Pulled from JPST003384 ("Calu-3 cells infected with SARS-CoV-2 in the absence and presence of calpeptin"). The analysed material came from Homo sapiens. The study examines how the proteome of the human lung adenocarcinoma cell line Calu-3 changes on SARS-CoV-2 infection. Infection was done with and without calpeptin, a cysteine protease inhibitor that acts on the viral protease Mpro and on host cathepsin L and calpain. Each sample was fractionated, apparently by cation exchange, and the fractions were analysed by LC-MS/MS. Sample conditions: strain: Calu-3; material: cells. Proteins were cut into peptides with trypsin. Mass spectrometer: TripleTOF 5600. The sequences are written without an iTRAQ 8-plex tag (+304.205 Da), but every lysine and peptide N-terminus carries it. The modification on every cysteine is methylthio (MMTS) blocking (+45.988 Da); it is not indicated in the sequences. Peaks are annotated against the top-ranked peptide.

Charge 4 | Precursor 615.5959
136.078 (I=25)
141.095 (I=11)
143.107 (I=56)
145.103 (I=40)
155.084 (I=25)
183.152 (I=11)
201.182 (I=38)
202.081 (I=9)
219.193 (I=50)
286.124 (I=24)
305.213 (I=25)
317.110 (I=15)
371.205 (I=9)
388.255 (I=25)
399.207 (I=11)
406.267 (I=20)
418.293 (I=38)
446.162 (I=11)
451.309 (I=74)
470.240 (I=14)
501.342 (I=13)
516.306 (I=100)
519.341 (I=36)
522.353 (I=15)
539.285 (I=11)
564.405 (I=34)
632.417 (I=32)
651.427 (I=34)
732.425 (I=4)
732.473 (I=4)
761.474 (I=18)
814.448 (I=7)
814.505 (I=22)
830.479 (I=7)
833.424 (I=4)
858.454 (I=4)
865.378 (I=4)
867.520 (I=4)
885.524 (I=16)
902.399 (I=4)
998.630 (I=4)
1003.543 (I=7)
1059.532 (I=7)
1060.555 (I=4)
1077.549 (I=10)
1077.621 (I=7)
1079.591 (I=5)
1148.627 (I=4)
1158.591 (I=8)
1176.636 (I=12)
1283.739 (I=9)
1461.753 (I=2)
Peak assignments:
- y1, 451.309
- y2, 564.405
- y3, 651.427
- y4, 814.505
- y5, 885.524
- y6, 998.630
- y9, 1283.739
- b1, 406.267
- b2, 519.341
- b3, 632.417
- b4, 761.474
- b8, 1176.636
- b11, 1461.753
- y5-H2O, 867.520
- b2-H2O, 501.342
- b5-H2O, 830.479
- b7-NH3, 1060.555
- internal PGM, 286.124
- internal SND, 317.110
- internal PGML, 399.207
- internal PGMLA, 470.240
- immonium Y, 136.078
- tag ion, 305.213
Rank 1: TILESNDVPGMLAYSLK (0.99)
Mods: only the fixed ones; Elemental formula: C96[13C]14H183N25[15N]2O33S; Precursor error: -2.3 ppm; Share of listed intensity explained: 46%; Protein: 26S proteasome non-ATPase regulatory subunit 1 (PSMD1, Q99460); Protein positions: 166-182; Species: Homo sapiens; Order not fixed by the main ion series: S5-V8, P9-M11